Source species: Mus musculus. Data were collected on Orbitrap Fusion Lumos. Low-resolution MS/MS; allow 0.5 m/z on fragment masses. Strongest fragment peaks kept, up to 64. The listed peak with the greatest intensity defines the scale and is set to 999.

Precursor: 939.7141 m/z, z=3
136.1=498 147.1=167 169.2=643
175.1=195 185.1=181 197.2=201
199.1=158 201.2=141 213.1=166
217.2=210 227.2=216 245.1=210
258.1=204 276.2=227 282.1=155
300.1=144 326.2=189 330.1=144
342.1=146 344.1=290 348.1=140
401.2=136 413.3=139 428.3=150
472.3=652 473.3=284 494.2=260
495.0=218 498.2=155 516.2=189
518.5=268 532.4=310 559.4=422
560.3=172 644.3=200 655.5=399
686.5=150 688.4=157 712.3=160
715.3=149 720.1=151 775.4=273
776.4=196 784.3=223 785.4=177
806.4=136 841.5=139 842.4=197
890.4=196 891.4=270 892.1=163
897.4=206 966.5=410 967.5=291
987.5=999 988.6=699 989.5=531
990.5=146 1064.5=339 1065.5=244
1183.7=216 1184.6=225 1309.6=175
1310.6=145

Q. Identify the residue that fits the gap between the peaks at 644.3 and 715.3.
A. The observed gap, 71.0, agrees with the residue mass of alanine (A), 71.0.

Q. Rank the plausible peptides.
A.
* DENERAS(ph)LS(ph)PMDEPVPDSESPVEK: 99%

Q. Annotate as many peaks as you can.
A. 147.1 (y1), 276.2 (y2), 472.3 (y4), 559.4 (y5), 688.4 (y6), 775.4 (y7), 890.4 (y8), 987.5 (y9), 1183.7 (y11), 245.1 (b2), 644.3 (b5), 715.3 (b6), 498.2 (b8^2+), 227.2 (b2-18), 342.1 (b3-17), 784.3 (b7-98), 897.4 (b8-98), 1064.5 (b9-98), 217.2 (a2), 473.3 (y4 iso1), 560.3 (y5 iso1), 988.6 (y9 iso1)